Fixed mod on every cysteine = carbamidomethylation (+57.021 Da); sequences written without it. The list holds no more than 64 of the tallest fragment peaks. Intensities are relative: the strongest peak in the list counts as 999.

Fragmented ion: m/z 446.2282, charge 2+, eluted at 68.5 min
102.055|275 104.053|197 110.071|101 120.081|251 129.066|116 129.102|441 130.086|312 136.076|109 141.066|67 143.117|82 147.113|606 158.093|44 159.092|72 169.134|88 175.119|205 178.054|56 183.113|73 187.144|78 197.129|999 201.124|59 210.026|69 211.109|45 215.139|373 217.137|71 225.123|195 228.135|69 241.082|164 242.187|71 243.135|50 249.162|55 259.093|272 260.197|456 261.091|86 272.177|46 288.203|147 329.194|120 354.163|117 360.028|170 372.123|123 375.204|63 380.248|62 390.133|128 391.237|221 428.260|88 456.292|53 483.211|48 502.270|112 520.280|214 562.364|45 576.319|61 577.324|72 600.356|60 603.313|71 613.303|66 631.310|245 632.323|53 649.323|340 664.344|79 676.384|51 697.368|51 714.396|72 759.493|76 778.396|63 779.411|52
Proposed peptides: {"ELEEMLK": 0.99}
PTMs: none | Calculated monoisotopic mass: 890.4419 Da | Error: -0.1 ppm | Explained intensity: 54% | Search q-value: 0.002 | From protein: FERM domain-containing protein (DPMN_055454, A0A9D4CQT9) | Neutral mass: 890.442 Da
Identified fragments: y1 147.113; y2 260.197; y1-H2O 129.102; a2 215.139; y5 649.323; y1-NH3 130.086; a1 102.055; int(EE) 259.093; y5-H2O 631.310; y3 391.237; y4 520.280; Imm-M 104.053; b2-H2O 225.123; int(EE-H2O) 241.082; int(EEM) 390.133; int(EEM-H2O) 372.123; b3-H2O 354.163; y4-H2O 502.270; int(EM) 261.091; y2-H2O 242.187; b2 243.135; b4-H2O 483.211

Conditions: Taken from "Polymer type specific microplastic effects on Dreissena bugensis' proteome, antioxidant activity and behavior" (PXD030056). In terms of species, the sample is from Dreissena rostriformis bugensis. The sample: material: digestive gland. enzyme=trypsin. Spectrometer: Q Exactive HF-X.